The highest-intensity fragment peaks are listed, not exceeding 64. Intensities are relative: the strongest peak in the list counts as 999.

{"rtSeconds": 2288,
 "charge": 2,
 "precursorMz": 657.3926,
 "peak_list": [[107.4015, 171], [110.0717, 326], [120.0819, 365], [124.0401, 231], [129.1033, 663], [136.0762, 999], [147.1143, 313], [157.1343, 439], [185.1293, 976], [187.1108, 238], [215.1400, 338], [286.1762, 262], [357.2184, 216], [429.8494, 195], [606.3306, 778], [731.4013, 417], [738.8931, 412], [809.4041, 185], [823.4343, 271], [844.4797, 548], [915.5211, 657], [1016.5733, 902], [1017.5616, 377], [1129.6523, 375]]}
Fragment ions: y1 at 147.1143; y6 at 731.4013; y7 at 844.4797; y8 at 915.5211; y9 at 1016.5733; y10 at 1129.6523; b2 at 185.1293; y1-H2O at 129.1033; y3-H2O at 357.2184; a2 at 157.1343; internal-LT at 215.1400; internal-ALT at 286.1762
Suggested sequence: IALTAIQDLVEK (confidence 99%)
Precursor error: +7.9 ppm | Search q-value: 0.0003 | Measured neutral mass: 1312.771 Da | Order taken from the database: I1-A2, Q7-E11

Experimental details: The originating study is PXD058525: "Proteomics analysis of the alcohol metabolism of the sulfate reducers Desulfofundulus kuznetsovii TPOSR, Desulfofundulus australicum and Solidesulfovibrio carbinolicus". Proteolysis was carried out with trypsin. These are HCD spectra acquired on Orbitrap Exploris 480.